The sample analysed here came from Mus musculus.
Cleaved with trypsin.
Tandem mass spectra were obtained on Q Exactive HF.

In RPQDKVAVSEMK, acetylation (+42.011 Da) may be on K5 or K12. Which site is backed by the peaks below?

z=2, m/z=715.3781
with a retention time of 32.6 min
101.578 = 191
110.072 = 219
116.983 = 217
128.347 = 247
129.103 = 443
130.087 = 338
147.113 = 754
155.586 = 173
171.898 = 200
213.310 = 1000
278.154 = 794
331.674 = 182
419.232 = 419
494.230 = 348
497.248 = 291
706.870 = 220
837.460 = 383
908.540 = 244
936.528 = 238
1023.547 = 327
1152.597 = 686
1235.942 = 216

The site of modification is K5; the peptide is RPQDK[Acetyl]VAVSEMK. Ion evidence (y1 at 147.113, y2 at 278.154 and b10 at 1152.597) fits K5, not K12.

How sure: very high, 99%
Ion assignments:
129.103 → y1-18
130.087 → y1-17
147.113 → y1
278.154 → y2
419.232 → b7(2+)
494.230 → y4
497.248 → b4
706.870 → parent-17(2+)
837.460 → b7
936.528 → b8
1152.597 → b10